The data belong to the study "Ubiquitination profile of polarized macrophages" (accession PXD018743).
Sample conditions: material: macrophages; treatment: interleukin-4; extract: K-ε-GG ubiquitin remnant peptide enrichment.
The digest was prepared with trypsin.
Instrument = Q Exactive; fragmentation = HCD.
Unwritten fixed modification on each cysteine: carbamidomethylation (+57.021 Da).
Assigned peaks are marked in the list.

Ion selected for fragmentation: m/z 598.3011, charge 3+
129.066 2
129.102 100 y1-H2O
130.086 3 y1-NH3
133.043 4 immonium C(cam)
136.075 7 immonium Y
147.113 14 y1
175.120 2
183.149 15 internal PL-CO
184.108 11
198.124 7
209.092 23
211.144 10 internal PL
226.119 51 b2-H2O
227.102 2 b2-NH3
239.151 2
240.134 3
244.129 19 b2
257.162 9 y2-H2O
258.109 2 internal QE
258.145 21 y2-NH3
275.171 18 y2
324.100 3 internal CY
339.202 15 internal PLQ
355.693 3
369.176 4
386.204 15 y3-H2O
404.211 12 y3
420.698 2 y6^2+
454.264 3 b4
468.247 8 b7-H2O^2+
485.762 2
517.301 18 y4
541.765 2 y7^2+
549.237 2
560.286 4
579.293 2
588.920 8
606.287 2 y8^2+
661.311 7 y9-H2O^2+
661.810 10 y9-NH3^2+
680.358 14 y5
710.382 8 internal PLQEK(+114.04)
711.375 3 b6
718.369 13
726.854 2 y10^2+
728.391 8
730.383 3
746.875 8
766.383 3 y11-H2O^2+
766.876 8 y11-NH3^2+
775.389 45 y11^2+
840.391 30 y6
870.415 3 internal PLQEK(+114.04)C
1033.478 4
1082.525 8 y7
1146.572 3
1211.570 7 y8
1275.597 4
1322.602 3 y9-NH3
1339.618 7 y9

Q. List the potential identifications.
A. DKPLQEK(+114.04)CYLEQK (confidence 99%)

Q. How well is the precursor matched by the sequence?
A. theoretical_mz=598.3015; error=-0.6 ppm.

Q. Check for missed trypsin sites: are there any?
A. None.

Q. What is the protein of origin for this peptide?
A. Lanosterol 14-alpha demethylase (Cyp51a1, Q8K0C4), residues 330 to 342.

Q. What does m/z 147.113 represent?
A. The annotation at m/z 147.113 is y1, which stands for the last residue (K), charge 1+.